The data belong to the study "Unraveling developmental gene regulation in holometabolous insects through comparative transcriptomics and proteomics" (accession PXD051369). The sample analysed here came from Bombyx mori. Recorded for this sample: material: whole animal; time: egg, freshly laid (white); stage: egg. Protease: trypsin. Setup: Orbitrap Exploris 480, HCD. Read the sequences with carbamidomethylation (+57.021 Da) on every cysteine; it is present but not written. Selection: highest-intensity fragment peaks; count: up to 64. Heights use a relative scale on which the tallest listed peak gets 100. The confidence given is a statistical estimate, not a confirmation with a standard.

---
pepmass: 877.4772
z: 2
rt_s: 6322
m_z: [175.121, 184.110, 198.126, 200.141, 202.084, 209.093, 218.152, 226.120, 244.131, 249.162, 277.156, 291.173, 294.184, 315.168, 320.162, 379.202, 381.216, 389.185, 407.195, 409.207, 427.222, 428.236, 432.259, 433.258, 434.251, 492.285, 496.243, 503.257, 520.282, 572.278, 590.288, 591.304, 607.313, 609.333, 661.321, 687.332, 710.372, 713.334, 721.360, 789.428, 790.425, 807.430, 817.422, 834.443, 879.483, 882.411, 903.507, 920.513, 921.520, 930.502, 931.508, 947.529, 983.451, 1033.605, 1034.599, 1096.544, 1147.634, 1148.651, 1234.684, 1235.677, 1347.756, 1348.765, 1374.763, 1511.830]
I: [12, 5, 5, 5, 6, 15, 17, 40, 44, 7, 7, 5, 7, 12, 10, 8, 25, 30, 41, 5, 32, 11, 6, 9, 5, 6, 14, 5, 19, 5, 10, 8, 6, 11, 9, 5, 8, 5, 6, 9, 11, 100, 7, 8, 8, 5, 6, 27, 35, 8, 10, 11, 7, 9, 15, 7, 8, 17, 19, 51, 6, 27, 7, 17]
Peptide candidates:
1. DKYLSNLLPTLDYAK (secure, 99%)
Modified residues: none | Molecular formula: C81H128N18O25 | Theoretical neutral mass: 1752.9298 Da | Precursor mass error: +5.7 ppm | Intensity explained: 64% | Backbone bonds with an ion: 12 of 14 | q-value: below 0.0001 | Protein: Trifunctional enzyme subunit alpha, mitochondrial (692820, Q2F686) | Precursor neutral mass: 1752.940 Da | Order not fixed by the main ion series: D1-K2, A14-K15
Explained peaks:
200.14,y2-H2O
202.08,SN internal
218.15,y2
226.12,b2-H2O
244.13,b2
249.16,YL-CO internal
277.16,YL internal
315.17,LSN internal
379.20,a3
381.22,y3
389.19,b3-H2O
407.20,b3
409.21,b7-NH3 2+
427.22,PTLD internal
492.29,a4
496.24,y4
503.26,b4-NH3
520.28,b4
590.29,b5-NH3
607.31,b5
609.33,y5
661.32,PTLDYA internal
710.37,y6
721.36,b6
789.43,y7-H2O
807.43,y7
817.42,b7-NH3
834.44,b7
920.51,y8
930.50,b8-NH3
947.53,b8
1033.61,y9
1147.63,y10
1234.68,y11
1347.76,y12